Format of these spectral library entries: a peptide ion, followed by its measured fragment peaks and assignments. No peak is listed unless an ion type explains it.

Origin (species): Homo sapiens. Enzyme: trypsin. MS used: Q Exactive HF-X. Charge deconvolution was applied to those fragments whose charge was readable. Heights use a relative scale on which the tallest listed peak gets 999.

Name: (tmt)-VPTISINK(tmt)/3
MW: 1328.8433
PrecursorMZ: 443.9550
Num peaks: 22
171.113 28 internal PT-CO
173.129 337 internal IS-CO
183.113 40 internal IS-H2O
199.108 30 internal PT
201.124 62 internal IS
230.171 872 tag ion
301.244 314 a1
329.239 958 b1
376.277 361 y1
426.292 54 b2
473.293 158 y2-NH3
490.320 999 y2
499.345 142 a3
509.329 260 b3-H2O
527.340 740 b3
603.404 120 y3
612.430 106 a4
622.414 30 b4-H2O
640.423 198 b4
690.436 161 y4
709.446 197 b5-H2O
727.457 164 b5
Certainty: 99%

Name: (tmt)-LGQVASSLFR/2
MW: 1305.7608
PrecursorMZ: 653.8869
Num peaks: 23
101.071 64 immonium Q
112.087 52 immonium R-NH3
120.081 388 immonium F
158.093 103 y1-NH3
175.119 427 y1
230.171 999 tag ion
305.162 100 y2-NH3
315.260 132 a1
322.189 32 y2
343.255 109 b1
400.277 61 b2
500.341 30 a3
528.336 158 b3
627.405 134 b4
680.375 35 y6
698.442 97 b5
779.443 30 y7
785.475 50 b6
854.495 67 b7-H2O
872.507 87 b7
964.524 135 y9
985.591 29 b8
1306.772 455 precursor
Certainty: 99%

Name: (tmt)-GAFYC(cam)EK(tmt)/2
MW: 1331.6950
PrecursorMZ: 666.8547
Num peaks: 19
102.055 37 immonium E
120.081 36 immonium F
133.043 27 immonium C(cam)
136.076 47 immonium Y
230.171 999 tag ion
259.197 50 a1
287.194 153 b1
330.235 137 a2
358.230 226 b2
376.277 286 y1
477.303 77 a3
505.298 174 b3
505.321 47 y2
828.413 124 y4
929.442 29 a6
957.436 51 b6
975.492 18 y5
1046.519 31 y6
1332.707 728 precursor
Certainty: 95%

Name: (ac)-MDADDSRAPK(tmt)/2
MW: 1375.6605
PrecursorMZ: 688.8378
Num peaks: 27
104.053 48 immonium M
112.087 45 immonium R-NH3
146.064 97 a1
159.077 42 internal DA-CO
174.059 182 b1
187.072 81 internal DA
230.171 433 tag ion
244.141 33 internal SR
289.086 214 b2
302.099 109 internal DAD
332.129 27 a3
360.123 52 b3
376.277 201 y1
417.126 71 internal DADD
473.330 549 y2
544.367 235 y3
683.442 77 y4-NH3
770.474 41 y5-NH3
787.501 999 y5
833.312 105 b7
876.354 43 a8
902.528 303 y6
904.349 25 b8
1000.528 38 y7-NH3
1088.592 432 y8
1203.618 33 y9
1376.671 915 precursor
Certainty: 99%

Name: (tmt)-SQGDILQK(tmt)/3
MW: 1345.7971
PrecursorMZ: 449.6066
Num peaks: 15
101.071 110 immonium Q
230.171 827 tag ion
244.158 44 y2-NH3(2+)
317.203 55 b1
376.277 600 y1
445.262 52 b2
485.257 32 b3-NH3
486.325 39 y2-H2O
487.309 184 y2-NH3
502.283 61 b3
504.336 353 y2
617.311 999 b4
617.418 67 y3
702.399 37 a5
730.395 136 b5
Certainty: 99%

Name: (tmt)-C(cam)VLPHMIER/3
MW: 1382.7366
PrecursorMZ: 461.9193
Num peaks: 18
102.055 62 immonium E
110.072 360 immonium H
112.087 53 immonium R-NH3
158.093 61 y1-NH3
175.120 490 y1
230.171 926 tag ion
287.136 89 y2-NH3
304.163 49 y2
366.161 74 internal PHM
390.202 827 b1
417.246 172 y3
489.271 999 b2
531.261 48 y4-NH3
548.288 534 y4
574.363 67 a3
602.356 625 b3
685.347 485 y5
782.400 326 y6
Certainty: 99%